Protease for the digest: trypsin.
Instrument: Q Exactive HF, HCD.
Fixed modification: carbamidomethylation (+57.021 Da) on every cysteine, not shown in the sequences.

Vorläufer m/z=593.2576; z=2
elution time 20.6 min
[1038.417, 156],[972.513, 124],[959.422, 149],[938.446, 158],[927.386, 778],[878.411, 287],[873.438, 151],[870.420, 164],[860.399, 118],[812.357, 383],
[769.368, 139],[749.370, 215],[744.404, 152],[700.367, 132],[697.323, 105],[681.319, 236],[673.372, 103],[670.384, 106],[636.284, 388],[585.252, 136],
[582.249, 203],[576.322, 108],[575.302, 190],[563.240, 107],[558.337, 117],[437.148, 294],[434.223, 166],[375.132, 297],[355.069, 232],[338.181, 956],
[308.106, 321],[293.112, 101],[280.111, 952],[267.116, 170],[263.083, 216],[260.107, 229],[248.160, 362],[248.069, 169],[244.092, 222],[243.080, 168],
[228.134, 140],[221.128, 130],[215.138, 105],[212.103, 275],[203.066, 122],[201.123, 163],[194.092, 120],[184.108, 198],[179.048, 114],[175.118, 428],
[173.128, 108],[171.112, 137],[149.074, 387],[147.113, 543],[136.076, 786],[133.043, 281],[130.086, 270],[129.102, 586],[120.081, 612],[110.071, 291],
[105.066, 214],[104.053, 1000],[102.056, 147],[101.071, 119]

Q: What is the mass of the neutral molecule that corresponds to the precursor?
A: The expression (m/z − 1.00728) × 2 evaluates to 1184.501 Da.

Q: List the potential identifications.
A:
#1 CFEISDADTK, probability 99%

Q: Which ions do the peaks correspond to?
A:
- y_1, 147.113
- y_2, 248.160
- y_4, 434.223
- y_6, 636.284
- y_7, 749.370
- y_8, 878.411
- b_2, 308.106
- b_3, 437.148
- y_1-H2O, 129.102
- y_1-NH3, 130.086
- y_8-H2O, 860.399
- a_1, 133.043
- a_2, 280.111
- E immonium, 102.056
- F immonium, 120.081

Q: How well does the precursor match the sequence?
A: The deviation from the calculated m/z of 593.2583 is -1.1 ppm.

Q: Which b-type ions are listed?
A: b2 and b3.